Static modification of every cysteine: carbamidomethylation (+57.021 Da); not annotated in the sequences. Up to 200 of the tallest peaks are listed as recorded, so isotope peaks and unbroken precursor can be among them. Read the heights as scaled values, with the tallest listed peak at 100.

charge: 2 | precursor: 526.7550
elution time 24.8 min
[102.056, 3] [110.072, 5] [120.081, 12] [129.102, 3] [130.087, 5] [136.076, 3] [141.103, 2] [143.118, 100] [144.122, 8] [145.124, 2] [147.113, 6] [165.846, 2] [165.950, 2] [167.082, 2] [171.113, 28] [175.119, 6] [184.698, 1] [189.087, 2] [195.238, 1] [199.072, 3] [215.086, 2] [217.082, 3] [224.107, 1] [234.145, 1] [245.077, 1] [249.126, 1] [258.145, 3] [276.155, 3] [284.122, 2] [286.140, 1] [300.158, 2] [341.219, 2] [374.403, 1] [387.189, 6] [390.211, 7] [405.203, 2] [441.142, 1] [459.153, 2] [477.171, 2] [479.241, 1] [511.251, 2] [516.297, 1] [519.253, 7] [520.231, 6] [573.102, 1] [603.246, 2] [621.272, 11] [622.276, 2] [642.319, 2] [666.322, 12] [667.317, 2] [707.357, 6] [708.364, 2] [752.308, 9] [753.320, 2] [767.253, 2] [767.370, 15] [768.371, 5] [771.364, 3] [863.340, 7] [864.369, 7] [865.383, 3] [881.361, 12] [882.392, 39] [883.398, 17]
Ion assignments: 102.056 is imm(E), 120.081 is imm(F), 143.118 is a2+, 144.122 is a2+ M+1, 145.124 is a2+ M+2, 171.113 is b2+, 175.119 is y1+, 189.087 is int(DT-CO), 199.072 is int(DT-H2O), 217.082 is int(DT), 249.126 is int(TF), 258.145 is a3+, 286.140 is b3+, 387.189 is b4+, 390.211 is y3+, 519.253 is y4+, 666.322 is y5+, 767.370 is y6+, 768.371 is y6+ M+1, 882.392 is y7+, 883.398 is y7+ M+1
Putative peptide: AVDTFESQR
Probability: 99%
Lower-ranked matches: none
PTMs: none; Elemental formula: C44H69N13O17; Share of listed intensity explained: 67%; Bonds covered: 6 of 8; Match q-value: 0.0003; Observed mass: 1051.495 Da

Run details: The material is from Bacillus amyloliquefaciens. Recorded for this sample: strain: Ba168 (CGMCC 6462); material: culture supernatant proteins; medium: inorganic nitrogen medium (glucose, ammonium sulfate); time: 72 h; extract: ammonium sulfate precipitate, tryptic digest. Protein digestion was performed with trypsin. The experiment used Q Exactive as its mass spectrometer.